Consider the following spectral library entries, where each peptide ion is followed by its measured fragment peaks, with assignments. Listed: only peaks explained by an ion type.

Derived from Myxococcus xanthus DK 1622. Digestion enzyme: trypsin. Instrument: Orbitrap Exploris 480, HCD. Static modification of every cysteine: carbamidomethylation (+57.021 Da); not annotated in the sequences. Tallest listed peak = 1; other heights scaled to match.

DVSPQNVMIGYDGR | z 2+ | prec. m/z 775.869
284.124;0.02 b(3)-18
295.139;0.03 internal-SPQ-18
302.135;0.10 b(3)
313.149;0.03 internal-SPQ
340.162;0.17 internal-PQN
342.177;0.02 internal-QNV
347.168;0.09 y(3)
399.192;0.02 b(4)
427.193;0.06 internal-SPQN
439.231;0.16 internal-PQNV
509.237;0.05 b(5)-18
510.233;0.08 y(4)
567.253;0.62 y(5)
567.774;0.04 y(10)-18^2
570.270;0.06 internal-PQNVM
576.780;0.03 y(10)^2
616.790;0.16 y(11)-17^2
624.261;0.06 b(6)-17
625.304;1.00 y(11)^2
641.284;0.04 b(6)
659.815;0.05 y(12)-18^2
660.305;0.07 y(12)-17^2
668.820;0.22 y(12)^2
680.337;0.36 y(6)
683.353;0.05 internal-PQNVMI
722.348;0.02 b(7)-18
723.339;0.07 b(7)-17
740.359;0.07 b(7)
811.377;0.84 y(7)
854.381;0.02 b(8)-17
910.445;0.25 y(8)
1007.468;0.02 y(9)-17
1024.488;0.46 y(9)
1135.526;0.04 y(10)-17
1152.549;0.14 y(10)
1249.602;0.43 y(11)
1336.629;0.10 y(12)
Probability: 99%

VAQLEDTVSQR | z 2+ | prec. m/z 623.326
271.177;0.03 a(3)
286.150;0.01 y(2)-17
299.172;0.57 b(3)
303.178;0.06 y(2)
313.187;0.06 internal-AQL
353.182;0.02 y(6)^2
371.193;0.03 internal-QLE
373.183;0.03 y(3)-17
384.261;0.03 a(4)
390.210;0.37 y(3)
412.256;0.08 b(4)
442.231;0.03 internal-AQLE
474.244;0.01 y(8)^2
486.219;0.01 internal-QLED
489.279;0.17 y(4)
513.300;0.01 a(5)
529.268;0.49 y(9)-18^2
538.273;0.08 y(9)^2
541.299;0.03 b(5)
565.278;0.03 y(10)-17^2
573.795;0.03 y(10)^2
590.326;0.32 y(5)
614.316;0.02 precursor-18^2
614.818;0.02 precursor-17^2
656.327;0.02 b(6)
687.347;0.02 y(6)-18
705.353;0.57 y(6)
739.361;0.02 b(7)-18
757.369;0.02 b(7)
816.384;0.07 y(7)-18
834.396;1.00 y(7)
838.424;0.01 b(8)-18
929.463;0.04 y(8)-18
947.480;0.99 y(8)
1057.524;0.03 y(9)-18
1058.512;0.15 y(9)-17
1075.540;0.20 y(9)
1129.548;0.01 y(10)-17
1146.578;0.11 y(10)
Probability: 99%